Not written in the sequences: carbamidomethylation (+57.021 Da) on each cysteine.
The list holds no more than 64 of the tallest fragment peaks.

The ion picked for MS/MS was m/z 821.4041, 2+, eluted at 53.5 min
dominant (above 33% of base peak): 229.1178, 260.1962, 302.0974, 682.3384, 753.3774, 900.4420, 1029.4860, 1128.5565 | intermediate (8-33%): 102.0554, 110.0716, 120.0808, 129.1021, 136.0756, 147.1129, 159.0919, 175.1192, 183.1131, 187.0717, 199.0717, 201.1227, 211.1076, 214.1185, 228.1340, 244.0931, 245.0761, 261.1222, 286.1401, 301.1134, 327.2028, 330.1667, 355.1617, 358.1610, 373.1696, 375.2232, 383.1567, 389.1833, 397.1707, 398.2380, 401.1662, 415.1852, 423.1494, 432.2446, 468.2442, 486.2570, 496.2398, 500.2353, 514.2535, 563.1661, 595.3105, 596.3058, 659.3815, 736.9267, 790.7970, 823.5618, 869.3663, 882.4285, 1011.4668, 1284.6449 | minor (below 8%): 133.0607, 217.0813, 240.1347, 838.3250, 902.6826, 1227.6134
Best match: LN[Deamidated]EGVVEFASYGDLK (confidence 0.95)
PTMs: deamidation on N2 | Calculated monoisotopic mass: 1640.7934 Da | Precursor mass error: +0.2 ppm | Explained intensity: 71% | Bond coverage: 13 of 14 | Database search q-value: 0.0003 | Protein match: Serine/arginine-rich splicing factor 5 (Srsf5, O35326) | Protein positions: 144-158 | Order taken from the database: L1-N2
Fragment ions: 102.06 (Imm-E) | 120.08 (Imm-F) | 129.10 (y1-H2O+) | 136.08 (Imm-Y) | 147.11 (y1+) | 187.07 (internal EG) | 201.12 (a2+) | 211.11 (b2-H2O+) | 217.08 (internal N[Deamidated]E-CO) | 229.12 (b2+) | 245.08 (internal N[Deamidated]E) | 260.20 (y2+) | 286.14 (internal EGV) | 302.10 (internal N[Deamidated]EG) | 330.17 (a3+) | 358.16 (b3+) | 375.22 (y3+) | 397.17 (b4-H2O+) | 401.17 (internal N[Deamidated]EGV) | 415.19 (b4+) | 423.15 (internal SYGD) | 432.24 (y4+) | 486.26 (a5+) | 496.24 (b5-H2O+) | 514.25 (b5+) | 595.31 (y5+) | 682.34 (y6+) | 753.38 (y7+) | 882.43 (y8-H2O+) | 900.44 (y8+) | 1011.47 (y9-H2O+) | 1029.49 (y9+) | 1128.56 (y10+) | 1227.61 (y11+) | 1284.64 (y12+)

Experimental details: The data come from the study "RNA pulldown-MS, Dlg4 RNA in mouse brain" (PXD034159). Source organism: Mus musculus. Peptides were produced with trypsin as the protease. Data acquired on Q Exactive HF.